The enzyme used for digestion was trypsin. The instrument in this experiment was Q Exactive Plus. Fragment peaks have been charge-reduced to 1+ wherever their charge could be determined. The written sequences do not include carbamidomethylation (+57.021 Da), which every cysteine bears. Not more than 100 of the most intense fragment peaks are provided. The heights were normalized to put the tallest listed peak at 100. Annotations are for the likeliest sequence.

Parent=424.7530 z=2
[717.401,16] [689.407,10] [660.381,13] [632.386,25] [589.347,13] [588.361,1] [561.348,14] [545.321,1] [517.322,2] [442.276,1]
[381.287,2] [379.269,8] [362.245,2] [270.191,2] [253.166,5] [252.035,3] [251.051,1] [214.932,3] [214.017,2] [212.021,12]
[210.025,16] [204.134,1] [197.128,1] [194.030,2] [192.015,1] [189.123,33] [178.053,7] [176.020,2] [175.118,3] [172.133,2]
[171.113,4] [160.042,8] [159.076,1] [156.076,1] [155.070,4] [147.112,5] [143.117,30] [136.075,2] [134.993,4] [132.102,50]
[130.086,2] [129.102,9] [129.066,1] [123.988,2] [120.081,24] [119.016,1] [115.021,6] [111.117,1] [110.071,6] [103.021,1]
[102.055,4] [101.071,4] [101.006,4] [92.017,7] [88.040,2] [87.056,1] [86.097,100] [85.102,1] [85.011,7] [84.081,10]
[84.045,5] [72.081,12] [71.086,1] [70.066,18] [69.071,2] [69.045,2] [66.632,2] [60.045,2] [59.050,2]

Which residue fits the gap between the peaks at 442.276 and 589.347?
The residue matching the gap of 147.071 is phenylalanine (F), residue mass 147.068.

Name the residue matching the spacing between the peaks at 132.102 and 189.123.
Subtraction gives 57.021, which matches the residue mass of glycine (G) (57.021).

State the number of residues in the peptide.
8 amino acid residues.

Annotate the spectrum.
86.097 = immonium L/I | 101.071 = internal AG-CO | 120.081 = immonium F | 129.066 = internal AG | 132.102 = y1 | 171.113 = y2-H2O | 189.123 = y2 | 253.166 = b2-NH3 | 270.191 = b2 | 442.276 = b4 | 561.348 = a5 | 589.347 = b5 | 632.386 = a6 | 660.381 = b6 | 689.407 = a7 | 717.401 = b7

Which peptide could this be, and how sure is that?
1) LRATFAGL (prob. 0.95)

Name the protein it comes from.
Glutathione synthetase (GSS, P48637), residues 331 to 338.